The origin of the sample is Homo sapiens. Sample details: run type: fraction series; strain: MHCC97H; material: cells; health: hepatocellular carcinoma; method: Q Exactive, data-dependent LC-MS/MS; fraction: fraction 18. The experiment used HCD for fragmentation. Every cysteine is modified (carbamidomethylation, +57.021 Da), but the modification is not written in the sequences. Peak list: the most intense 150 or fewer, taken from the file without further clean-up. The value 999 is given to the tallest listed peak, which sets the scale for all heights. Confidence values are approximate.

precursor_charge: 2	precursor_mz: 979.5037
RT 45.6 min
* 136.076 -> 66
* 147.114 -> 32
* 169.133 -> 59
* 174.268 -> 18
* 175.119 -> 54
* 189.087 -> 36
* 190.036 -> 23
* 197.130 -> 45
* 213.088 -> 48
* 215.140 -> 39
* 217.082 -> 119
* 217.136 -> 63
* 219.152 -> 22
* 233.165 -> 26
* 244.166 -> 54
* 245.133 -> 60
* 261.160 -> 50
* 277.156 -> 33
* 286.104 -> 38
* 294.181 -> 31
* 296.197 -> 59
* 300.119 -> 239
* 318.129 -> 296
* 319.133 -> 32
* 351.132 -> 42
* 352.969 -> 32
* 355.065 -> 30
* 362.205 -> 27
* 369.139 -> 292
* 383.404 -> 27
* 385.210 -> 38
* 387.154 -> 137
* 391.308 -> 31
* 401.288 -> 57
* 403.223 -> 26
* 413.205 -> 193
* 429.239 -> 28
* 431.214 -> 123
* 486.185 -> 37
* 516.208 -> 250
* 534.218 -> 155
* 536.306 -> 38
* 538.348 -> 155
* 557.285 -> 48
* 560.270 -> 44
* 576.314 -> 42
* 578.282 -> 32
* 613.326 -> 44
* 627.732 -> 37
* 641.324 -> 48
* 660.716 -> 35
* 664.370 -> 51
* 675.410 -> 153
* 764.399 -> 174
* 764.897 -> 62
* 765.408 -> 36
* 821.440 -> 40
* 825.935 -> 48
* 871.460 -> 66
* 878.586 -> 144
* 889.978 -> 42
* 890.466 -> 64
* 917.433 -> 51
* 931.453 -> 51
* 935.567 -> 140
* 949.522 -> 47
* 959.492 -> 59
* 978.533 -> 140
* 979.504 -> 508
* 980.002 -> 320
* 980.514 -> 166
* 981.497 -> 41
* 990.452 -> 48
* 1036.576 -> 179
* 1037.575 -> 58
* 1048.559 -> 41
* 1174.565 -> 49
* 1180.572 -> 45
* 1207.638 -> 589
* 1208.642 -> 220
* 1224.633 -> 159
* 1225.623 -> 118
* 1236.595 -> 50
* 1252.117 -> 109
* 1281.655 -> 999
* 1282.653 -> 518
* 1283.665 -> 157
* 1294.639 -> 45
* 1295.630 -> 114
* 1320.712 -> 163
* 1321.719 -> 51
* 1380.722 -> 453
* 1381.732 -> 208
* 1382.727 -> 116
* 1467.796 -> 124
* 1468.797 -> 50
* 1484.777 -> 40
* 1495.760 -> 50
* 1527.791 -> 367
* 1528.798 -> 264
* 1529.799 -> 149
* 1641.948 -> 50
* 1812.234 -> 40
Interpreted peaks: 175.119 [y1], 401.288 [y3], 538.348 [y4], 675.410 [y5], 935.567 [y7], 1224.633 [y9], 1281.655 [y10], 641.324 [y10^2], 1380.722 [y11], 1527.791 [y12], 764.399 [y12^2], 871.460 [y14^2], 217.082 [b2], 318.129 [b3], 431.214 [b4], 578.282 [b5], 300.119 [b3-H2O], 413.205 [b4-H2O], 560.270 [b5-H2O], 189.087 [a2], 979.504 [prec^2], 197.130 [TI-H2O internal], 215.140 [TI internal], 233.165 [IF-CO internal], 261.160 [IF internal], 362.205 [TIF internal], 319.133 [b3 isotope], 764.897 [y12^2 isotope], 980.002 [prec^2 isotope], 1282.653 [y10 isotope], 1283.665 [y10 2nd isotope], 1381.732 [y11 isotope], 1382.727 [y11 2nd isotope], 1528.798 [y12 isotope], 1529.799 [y12 2nd isotope]
Sequences that fit:
1. SETIFVGCEFLHHLLR [99%]
Mods: only the fixed ones; Molecular formula: C89H136N24O24S; Calculated mass: 1956.9880 Da; Protein: Gem-associated protein 4 (GEMIN4, P57678); Position in protein: 310-325; Neutral mass: 1956.993 Da; Residues whose order the peaks leave open: S1-E2, C8-E9, F10-L11